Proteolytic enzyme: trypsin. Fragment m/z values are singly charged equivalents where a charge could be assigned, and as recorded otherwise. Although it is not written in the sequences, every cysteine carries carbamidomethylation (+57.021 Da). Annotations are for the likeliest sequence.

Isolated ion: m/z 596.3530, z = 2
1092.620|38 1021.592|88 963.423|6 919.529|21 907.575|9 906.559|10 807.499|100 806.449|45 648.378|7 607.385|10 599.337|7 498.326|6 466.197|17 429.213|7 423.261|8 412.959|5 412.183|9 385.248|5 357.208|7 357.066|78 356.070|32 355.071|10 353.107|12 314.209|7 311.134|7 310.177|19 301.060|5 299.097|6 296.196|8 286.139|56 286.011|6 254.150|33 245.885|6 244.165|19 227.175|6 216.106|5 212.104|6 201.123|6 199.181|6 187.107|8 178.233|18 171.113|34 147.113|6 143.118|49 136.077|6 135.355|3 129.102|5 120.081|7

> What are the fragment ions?
147.113  y1 +K
310.177  y2 +Y
423.261  y3 +L
607.385  y5 +LA
807.499  y7 +SL
906.559  y8 +V
1021.592  y9 +N(deam)
1092.620  y10 +A
171.113  b2 +VA
286.139  b3 +N(deam)
129.102  y1-18
143.118  a2
187.107  VS internal
199.181  LL-28 internal
201.123  SL internal
227.175  LL internal
296.196  SLL-18 internal
314.209  SLL internal
385.248  SLLA internal
136.077  imm(Y)

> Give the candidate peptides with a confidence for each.
VAN(deam)VSLLALYK
Reliability: very strong

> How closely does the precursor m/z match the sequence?
Error in ppm: +0.3 (calculated m/z 596.3528).

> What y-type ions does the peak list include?
y1, y2, y3, y5, y7, y8, y9 and y10.

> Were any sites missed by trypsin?
No missed cleavages.